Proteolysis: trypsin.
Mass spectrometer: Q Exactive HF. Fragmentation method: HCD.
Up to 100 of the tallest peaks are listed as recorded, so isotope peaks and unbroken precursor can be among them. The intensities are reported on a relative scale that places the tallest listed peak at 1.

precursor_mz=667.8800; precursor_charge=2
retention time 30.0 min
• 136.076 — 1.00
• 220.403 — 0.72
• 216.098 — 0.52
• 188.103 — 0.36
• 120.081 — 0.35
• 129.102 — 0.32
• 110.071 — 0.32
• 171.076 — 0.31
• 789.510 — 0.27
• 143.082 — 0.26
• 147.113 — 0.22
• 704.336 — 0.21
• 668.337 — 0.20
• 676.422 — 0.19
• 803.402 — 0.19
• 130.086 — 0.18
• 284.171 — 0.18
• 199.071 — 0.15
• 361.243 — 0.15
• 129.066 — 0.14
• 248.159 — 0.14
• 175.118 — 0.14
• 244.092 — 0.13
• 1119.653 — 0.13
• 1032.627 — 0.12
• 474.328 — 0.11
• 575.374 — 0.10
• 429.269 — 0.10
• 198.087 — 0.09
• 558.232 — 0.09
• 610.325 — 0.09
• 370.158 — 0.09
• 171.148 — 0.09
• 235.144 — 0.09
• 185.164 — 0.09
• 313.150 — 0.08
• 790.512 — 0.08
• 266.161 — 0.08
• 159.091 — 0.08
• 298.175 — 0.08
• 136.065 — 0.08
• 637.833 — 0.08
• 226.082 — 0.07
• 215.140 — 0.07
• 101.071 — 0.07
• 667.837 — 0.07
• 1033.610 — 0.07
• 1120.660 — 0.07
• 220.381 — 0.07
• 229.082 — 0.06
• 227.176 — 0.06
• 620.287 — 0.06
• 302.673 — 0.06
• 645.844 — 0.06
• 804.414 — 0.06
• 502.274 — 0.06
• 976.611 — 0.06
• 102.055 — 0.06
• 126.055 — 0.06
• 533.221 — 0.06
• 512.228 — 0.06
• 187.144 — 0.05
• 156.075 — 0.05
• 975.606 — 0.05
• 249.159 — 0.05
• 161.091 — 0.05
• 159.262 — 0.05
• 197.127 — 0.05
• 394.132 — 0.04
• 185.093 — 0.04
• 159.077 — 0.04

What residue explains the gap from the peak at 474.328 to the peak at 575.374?
The difference is 101.046, which corresponds to threonine (T), residue mass 101.048.

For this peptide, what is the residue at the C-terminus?
K, lysine.

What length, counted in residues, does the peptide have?
13 residues.

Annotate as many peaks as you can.
y_1 +K at 147.113 | y_2 +T at 248.159 | y_3 +L at 361.243 | y_4 +I at 474.328 | y_5 +T at 575.374 | y_6 +T at 676.422 | y_7 +I at 789.510 | y_9 +SV at 975.606 | y_10 +G at 1032.627 | y_11 +S at 1119.653 | b_2 +NT at 216.098 | y_1-H2O at 129.102 | y_1-NH3 at 130.086 | b_2-H2O at 198.087 | b_2-NH3 at 199.071 | a_2 at 188.103 | int ITTI at 429.269 | y_7 M+1 at 790.512 | y_9 M+1 at 976.611 | y_11 M+1 at 1120.660

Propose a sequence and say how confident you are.
NTSGSVITTILTK
P(correct): 99%

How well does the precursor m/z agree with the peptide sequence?
The calculated m/z comes out at 667.8799, for an error of +0.1 ppm.

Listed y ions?
y1, y2, y3, y4, y5, y6, y7, y9, y10 and y11.

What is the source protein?
Transportin (PF3D7_0627700, C6KTB3), residues 118 to 130.

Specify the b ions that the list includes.
b2.